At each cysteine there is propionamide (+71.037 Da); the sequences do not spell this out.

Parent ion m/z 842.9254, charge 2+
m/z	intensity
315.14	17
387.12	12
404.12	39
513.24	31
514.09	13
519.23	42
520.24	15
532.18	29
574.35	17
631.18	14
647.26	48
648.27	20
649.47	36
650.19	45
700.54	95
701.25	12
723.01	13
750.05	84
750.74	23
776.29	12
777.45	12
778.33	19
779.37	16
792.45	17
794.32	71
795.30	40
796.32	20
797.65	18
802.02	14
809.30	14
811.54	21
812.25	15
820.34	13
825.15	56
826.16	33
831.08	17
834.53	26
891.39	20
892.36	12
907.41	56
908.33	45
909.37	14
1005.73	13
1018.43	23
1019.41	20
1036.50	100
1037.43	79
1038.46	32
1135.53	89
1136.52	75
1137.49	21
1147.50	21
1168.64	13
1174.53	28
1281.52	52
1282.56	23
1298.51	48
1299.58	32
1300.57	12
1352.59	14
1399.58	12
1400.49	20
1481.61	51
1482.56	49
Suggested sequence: GEVTYVELFKDAEGK, probability 0.99
Mods: none; Monoisotopic mass: 1683.8356 Da; Mass error: +0.4 ppm; Matched intensity: 64%; Backbone bonds with an ion: 12 of 14; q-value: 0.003; From protein: Myelin expression factor 2 (Myef2, Q8C854); Position in protein: 116-130; Species: Mus musculus; Neutral mass: 1683.836 Da; Order not shown by the fragments: G1-E2, G14-K15
Annotation: y4 404.12, y5 519.23, y6 647.26, y7 794.32, y8 907.41, y9 1036.50, y10 1135.53, y11 1298.51, y12 1399.58, y12²⁺ 700.54, y13²⁺ 750.05, b4 387.12, b7 778.33, b8 891.39, b11 1281.52, b12 1352.59, b13 1481.61, y3-H2O 315.14, y7-H2O 776.29, y9-H2O 1018.43, b5-H2O 532.18, b6-H2O 631.18, y5 M+1 520.24, y6 M+1 648.27, y7 M+1 795.30, b8 M+1 892.36, y9 M+1 1037.43, y10 M+1 1136.52, b11 M+1 1282.56, y11 M+1 1299.58, b13 M+1 1482.56

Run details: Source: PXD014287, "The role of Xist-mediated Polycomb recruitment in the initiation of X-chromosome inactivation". Source species: Mus musculus. About 500 million differentiated ES cells were formaldehyde cross-linked, lysed and sonicated. Xist RNA was captured by ChIRP with biotinylated probes. Bound proteins were separated by bis-tris SDS-PAGE and analysed by LC-MS/MS on an LTQ Orbitrap Velos, searched with Byonic. Sample conditions: strain: male embryonic stem cells, Xist-TetOP; material: differentiating embryonic stem cells; treatment: doxycycline (Xist induction); dose: 1.5 µg/ml; time: day 3 of differentiation; medium: LIF withdrawal differentiation medium (DMEM, 10% FBS); extract: Xist ChIRP pull-down, SDS-PAGE separated. The protease used was trypsin. Mass spectrometer: LTQ Orbitrap Velos. Expect fragment mass errors of up to 0.5 m/z.